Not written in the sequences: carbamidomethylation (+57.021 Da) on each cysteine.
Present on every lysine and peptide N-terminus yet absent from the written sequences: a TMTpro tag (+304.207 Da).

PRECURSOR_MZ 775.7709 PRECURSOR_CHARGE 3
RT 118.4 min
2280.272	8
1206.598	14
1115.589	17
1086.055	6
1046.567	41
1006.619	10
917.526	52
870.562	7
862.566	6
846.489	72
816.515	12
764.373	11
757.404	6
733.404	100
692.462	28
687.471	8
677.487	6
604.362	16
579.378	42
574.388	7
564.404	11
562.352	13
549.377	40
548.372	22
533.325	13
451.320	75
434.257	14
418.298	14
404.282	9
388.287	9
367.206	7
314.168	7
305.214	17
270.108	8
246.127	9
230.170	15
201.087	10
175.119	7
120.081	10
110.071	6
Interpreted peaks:
451.320 y1+ +K
579.378 y2+ +Q
692.462 y3+ +I
862.566 y5+ +GL
1006.619 y7+ +GS
434.257 b1+ +E
533.325 b2+ +V
604.362 b3+ +A
733.404 b4+ +E
846.489 b5+ +L
917.526 b6+ +A
1046.567 b7+ +E
1206.598 b8+ +C
562.352 y2-NH3+
201.087 int. AE
305.214 intact tag
Interpretation: EVAELAECIGSGLIQK (prob. 99%)
PTMs: only the fixed ones | Formula: C89[13C]14H175N21[15N]4O32S | Monoisotopic mass: 2324.2907 Da | Matched intensity: 67% | Protein match: Long-chain-fatty-acid--CoA ligase 1 (Acsl1, P41216) | Protein positions: 126-141 | Observed mass: 2324.291 Da | Stretches of unproven order: G10-S11, G12-L13

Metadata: The material is from Mus musculus. Proteolysis was carried out with trypsin. Analysis was carried out on Orbitrap Fusion Lumos.